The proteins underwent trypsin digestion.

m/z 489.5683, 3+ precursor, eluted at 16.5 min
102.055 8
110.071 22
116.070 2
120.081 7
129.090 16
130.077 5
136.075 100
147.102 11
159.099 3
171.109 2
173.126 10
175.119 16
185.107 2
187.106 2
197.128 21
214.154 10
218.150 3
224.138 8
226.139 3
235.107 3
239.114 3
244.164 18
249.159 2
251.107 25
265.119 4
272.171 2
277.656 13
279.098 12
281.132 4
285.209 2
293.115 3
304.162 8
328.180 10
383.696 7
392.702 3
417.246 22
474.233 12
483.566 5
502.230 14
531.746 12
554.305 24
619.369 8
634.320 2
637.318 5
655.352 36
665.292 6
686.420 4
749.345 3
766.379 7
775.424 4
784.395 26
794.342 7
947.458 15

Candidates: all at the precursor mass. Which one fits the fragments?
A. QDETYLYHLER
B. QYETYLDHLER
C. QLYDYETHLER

The peptide is QLYDYETHLER (C).

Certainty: 99%
Peak assignments: Y immonium = 136.075; y5 = 655.352; y6 = 784.395; y4 = 554.305; H immonium = 110.071; y3 = 417.246; y1 = 175.119; y7 = 947.458; b4-H2O = 502.230; y4++ = 277.656; y8++ = 531.746; y7++ = 474.233; int(YD) = 279.098; a2 = 214.154; y5++ = 328.180; y2 = 304.162; E immonium = 102.055; b2-H2O = 224.138; y6-H2O = 766.379; b6-H2O = 794.342; y6-H2O++ = 383.696; b5-H2O = 665.292; p-H2O+++ = 483.566; int(YE-CO) = 265.119; int(YE) = 293.115; int(TH) = 239.114; y6++ = 392.702